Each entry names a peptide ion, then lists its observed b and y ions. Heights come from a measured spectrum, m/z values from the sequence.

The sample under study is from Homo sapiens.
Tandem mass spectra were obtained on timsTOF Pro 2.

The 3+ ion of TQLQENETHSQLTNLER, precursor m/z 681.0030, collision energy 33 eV
230.114 34 b2
343.198 29 b3
373.214 8 y6^2
471.256 29 b4
531.289 22 y4
549.289 26 y9^2
599.812 54 y10^2
600.299 8 b5
632.336 100 y5
664.334 31 y11^2
721.355 85 y12^2
745.420 23 y6
785.876 94 y13^2
849.906 22 y14^2
873.479 5 y7
906.448 82 y15^2
944.432 33 b8
960.511 14 y8
1097.570 22 y9
1198.617 14 y10
1441.703 37 y12
1510.713 7 b13
1570.746 4 y13

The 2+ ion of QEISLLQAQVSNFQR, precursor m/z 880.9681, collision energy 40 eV
258.108 75 b2
303.178 32 y2
371.193 100 b3
450.246 57 y3
564.289 40 y4
571.309 45 b5
651.321 48 y5
684.393 77 b6
750.389 40 y6
812.451 21 b7
878.448 43 y7
883.488 32 b8
949.485 41 y8
1077.544 22 y9
1190.628 40 y10

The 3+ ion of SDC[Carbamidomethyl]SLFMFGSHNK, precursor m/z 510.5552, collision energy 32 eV
363.097 36 b3
542.268 47 y5
689.337 100 y6
820.377 45 y7
1167.562 48 y10

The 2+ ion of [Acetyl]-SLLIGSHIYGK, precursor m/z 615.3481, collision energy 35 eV
243.134 87 b2
356.218 51 b3
704.373 66 y6
761.394 100 y7
874.478 38 y8
987.562 62 y9

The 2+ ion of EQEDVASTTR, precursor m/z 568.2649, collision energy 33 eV
464.246 55 y4
535.283 70 y5
634.352 100 y6
749.379 49 y7
878.421 11 y8

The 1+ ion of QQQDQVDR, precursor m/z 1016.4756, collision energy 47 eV
290.146 57 y2
517.273 76 y4
628.269 83 b5
632.300 100 y5
760.358 22 y6
842.364 30 b7
888.417 57 y7